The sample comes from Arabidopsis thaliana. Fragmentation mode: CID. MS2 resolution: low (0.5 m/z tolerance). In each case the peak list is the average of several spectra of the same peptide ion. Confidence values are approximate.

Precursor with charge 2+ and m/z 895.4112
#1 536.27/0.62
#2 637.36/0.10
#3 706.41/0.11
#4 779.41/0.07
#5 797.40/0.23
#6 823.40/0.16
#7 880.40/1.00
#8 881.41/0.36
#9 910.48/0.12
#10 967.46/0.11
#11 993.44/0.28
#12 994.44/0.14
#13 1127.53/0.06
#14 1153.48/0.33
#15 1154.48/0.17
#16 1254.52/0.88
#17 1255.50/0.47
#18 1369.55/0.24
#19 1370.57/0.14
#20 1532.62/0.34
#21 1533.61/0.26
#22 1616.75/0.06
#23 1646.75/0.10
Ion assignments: [(823.40, "y6"), (880.40, "y7 +G"), (993.44, "y8 +I"), (1153.48, "y9 +C[Carbamidomethyl]"), (1254.52, "y10 +T"), (1369.55, "y11 +D"), (1532.62, "y12 +Y"), (536.27, "b3 +[iTRAQ4plex]-IYD"), (637.36, "b4 +T"), (797.40, "b5 +C[Carbamidomethyl]"), (910.48, "b6 +I"), (967.46, "b7 +G"), (1127.53, "b8 +C[Carbamidomethyl]"), (779.41, "b5-H2O"), (881.41, "y7 13C"), (994.44, "y8 13C"), (1154.48, "y9 13C"), (1255.50, "y10 13C"), (1370.57, "y11 13C"), (1533.61, "y12 13C")]
Peptide candidates:
1) [iTRAQ4plex]-IYDTC[Carbamidomethyl]IGC[Carbamidomethyl]TQC[Carbamidomethyl]VR (prob. 99%)
Mods: an iTRAQ 4-plex tag on the N-terminus, carbamidomethylation on C5, carbamidomethylation on C8 and carbamidomethylation on C11 | Chemical formula: C70[13C]3H120N21[15N]O24S3 | Calculated mass: 1788.8079 Da | Cleavages seen: 8 of 12 | Taxon: Arabidopsis thaliana | Order not fixed by the main ion series: T9-R13